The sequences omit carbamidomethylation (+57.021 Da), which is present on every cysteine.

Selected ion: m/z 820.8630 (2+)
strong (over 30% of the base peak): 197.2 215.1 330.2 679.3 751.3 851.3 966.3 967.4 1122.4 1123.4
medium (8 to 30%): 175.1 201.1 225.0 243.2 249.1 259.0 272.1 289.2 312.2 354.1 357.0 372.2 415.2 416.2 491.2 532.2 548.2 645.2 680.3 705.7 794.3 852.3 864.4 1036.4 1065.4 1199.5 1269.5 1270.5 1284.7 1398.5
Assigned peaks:
ion	m/z
y1	175.1
y2	289.2
y4	532.2
y5	679.3
y6	794.3
y7	851.3
y8	966.3
y9	1065.4
y10	1122.4
y11	1269.5
y12	1398.5
b2	243.2
b3	372.2
y2-NH3	272.1
b2-H2O	225.0
b3-H2O	354.1
a2	215.1
a4	491.2
a5	548.2
y5 isotope	680.3
y7 isotope	852.3
y8 isotope	967.4
y10 isotope	1123.4
y11 isotope	1270.5
Match: EIEFGVDGDFNENR
Confidence: high
Modifications: none
Matched intensity: 65%
Cleavages seen: 11 of 13
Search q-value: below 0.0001
Species: Trichodesmium erythraeum
Precursor neutral mass: 1639.711 Da
Order not fixed by the main ion series: E1-I2, N11-E12

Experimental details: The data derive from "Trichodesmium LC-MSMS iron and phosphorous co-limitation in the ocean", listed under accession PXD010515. The sample comes from Trichodesmium erythraeum IMS101. Sample conditions: strain: IMS101. Digestion: trypsin. Analysis was carried out on Orbitrap Fusion. Low-resolution MS/MS; allow 0.5 m/z on fragment masses.